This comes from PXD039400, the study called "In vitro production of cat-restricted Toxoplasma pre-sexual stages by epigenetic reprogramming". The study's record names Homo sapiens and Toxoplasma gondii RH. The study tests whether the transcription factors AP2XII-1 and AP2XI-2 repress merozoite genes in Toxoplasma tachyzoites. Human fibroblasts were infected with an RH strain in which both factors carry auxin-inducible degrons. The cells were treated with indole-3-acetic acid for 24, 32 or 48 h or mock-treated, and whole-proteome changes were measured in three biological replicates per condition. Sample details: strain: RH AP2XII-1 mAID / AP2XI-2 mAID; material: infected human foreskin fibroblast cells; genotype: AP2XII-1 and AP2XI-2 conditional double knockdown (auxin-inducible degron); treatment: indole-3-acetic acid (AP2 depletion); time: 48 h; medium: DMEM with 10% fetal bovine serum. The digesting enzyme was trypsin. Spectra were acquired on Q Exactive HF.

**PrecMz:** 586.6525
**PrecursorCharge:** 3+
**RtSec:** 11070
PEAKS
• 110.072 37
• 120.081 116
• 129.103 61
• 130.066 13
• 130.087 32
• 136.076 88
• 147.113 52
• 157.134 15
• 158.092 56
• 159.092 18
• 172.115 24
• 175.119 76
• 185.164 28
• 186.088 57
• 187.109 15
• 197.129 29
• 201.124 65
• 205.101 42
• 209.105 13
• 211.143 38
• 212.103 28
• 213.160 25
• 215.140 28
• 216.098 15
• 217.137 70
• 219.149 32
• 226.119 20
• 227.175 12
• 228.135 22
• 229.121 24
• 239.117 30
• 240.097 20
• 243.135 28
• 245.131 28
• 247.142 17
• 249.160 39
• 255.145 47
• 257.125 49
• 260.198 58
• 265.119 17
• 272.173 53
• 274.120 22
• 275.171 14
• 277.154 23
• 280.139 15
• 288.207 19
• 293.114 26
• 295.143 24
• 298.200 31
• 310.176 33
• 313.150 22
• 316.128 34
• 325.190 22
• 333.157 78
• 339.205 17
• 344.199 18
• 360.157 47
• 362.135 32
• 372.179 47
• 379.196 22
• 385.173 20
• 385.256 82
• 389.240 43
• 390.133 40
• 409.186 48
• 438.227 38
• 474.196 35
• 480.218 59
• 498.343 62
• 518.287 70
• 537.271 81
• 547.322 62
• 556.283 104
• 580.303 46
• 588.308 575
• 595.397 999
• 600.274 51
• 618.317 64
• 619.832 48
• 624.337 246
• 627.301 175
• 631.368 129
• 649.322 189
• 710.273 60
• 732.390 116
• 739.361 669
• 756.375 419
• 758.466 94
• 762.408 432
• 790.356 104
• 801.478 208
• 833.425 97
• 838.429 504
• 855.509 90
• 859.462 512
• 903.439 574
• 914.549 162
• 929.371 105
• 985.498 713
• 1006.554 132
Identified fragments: {"110.072": "immonium H", "120.081": "immonium F", "136.076": "immonium Y", "158.092": "y1-NH3", "175.119": "y1", "249.160": "a2", "255.145": "y2-NH3", "272.173": "y2", "277.154": "b2", "280.139": "int AAH", "298.200": "y5++", "385.256": "y3", "409.186": "int AHAE", "498.343": "y4", "556.283": "b5", "595.397": "y5", "732.390": "y13-H2O++", "756.375": "b7", "758.466": "y6", "855.509": "y7", "903.439": "b8"}
Best match: YIAAHAEFPYPLLPR [firm, 99%]
Modifications: none
Calculated monoisotopic mass: 1756.9301 Da
Intensity explained: 31%
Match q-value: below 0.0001
Protein match: E3 ubiquitin-protein ligase listerin (BN1205_081430, B9QEV3)
Protein's organism: Toxoplasma gondii
Order not fixed by the main ion series: Y1-I2, A3-H5, A6-E7